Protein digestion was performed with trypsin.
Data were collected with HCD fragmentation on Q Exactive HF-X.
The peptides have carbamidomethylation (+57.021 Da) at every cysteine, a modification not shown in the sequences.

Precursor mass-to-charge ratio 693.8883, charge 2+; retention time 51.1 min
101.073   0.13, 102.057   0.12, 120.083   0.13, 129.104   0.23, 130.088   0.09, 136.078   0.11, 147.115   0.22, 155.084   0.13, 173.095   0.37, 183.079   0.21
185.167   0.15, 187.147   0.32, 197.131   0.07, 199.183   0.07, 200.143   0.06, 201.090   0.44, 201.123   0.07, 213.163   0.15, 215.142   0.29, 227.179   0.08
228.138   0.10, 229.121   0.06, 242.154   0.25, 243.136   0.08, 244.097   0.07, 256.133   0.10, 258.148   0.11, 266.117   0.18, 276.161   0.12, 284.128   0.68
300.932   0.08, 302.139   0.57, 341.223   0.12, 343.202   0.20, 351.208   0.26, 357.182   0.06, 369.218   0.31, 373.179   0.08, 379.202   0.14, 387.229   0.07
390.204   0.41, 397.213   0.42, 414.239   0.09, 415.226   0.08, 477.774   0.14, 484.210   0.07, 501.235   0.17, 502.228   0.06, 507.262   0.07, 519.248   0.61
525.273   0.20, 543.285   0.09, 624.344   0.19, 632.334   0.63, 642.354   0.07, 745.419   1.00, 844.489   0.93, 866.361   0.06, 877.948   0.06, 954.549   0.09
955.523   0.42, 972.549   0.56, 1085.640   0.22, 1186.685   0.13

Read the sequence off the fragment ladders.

Precursor m/z 693.8883 at 2+ works out to 1385.762 Da neutral mass.

We read the y series from the C-terminus, starting from water plus a proton (19.018):
y1 147.115: +128.097 = K
y2 276.161: +129.046 = E
y3 390.204: +114.043 = N
y4 519.248: +129.044 = E
y5 632.334: +113.086 = L/I
y6 745.419: +113.085 = L/I
y7 844.489: +99.070 = V
y8 972.549: +128.060 = Q
y9 1085.640: +113.091 = L/I
y10 1186.685: +101.045 = T
Delta (MH+ - last y): 200.08 = a gap that may be A + E (this step gives no order)

b series, read from the N-terminus, starting from a proton (1.007):
b2 201.090: +200.083 = a gap that may be A + E (this step gives no order)
b3 302.139: +101.049 = T
b4 415.226: +113.087 = L/I
b5 543.285: +128.059 = Q
b6 642.354: +99.069 = V

Reading, N- to C-terminus: [200.083 Da]TLQVLLENEK (unresolved stretches are given as masses). I and L are not distinguished.

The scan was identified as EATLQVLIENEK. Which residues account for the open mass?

200.083: EA, 200.080 by calculation
Calculated mass 1385.740 Da; observed 1385.762 Da.

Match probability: 0.99
Ions assigned: 101.07: imm. Q, 102.06: a1+, 129.10: y1-H2O+, 130.09: y1-NH3+, 147.12: y1+, 173.10: a2+, 183.08: b2-H2O+, 185.17: internal VL-CO, 187.15: internal TL-CO, 197.13: internal TL-H2O, 199.18: internal LI-CO, 200.14: internal QV-CO, 201.09: b2+, 213.16: internal VL, 215.14: internal TL, 227.18: internal LI, 228.14: internal QV, 242.15: internal LQ, 243.14: internal IE, 244.10: internal EN, 258.15: y2-H2O+, 276.16: y2+, 284.13: b3-H2O+, 302.14: b3+, 341.22: internal LQV, 343.20: internal TLQ, 357.18: internal IEN, 373.18: y3-NH3+, 387.23: a4+, 390.20: y3+, 397.21: b4-H2O+, 414.24: y7-NH3++, 415.23: b4+, 477.77: y8-H2O++, 501.24: y4-H2O+, 519.25: y4+, 525.27: b5-H2O+, 543.29: b5+, 624.34: b6-H2O+, 632.33: y5+, 642.35: b6+, 745.42: y6+, 844.49: y7+, 955.52: y8-NH3+, 972.55: y8+, 1085.64: y9+, 1186.69: y10+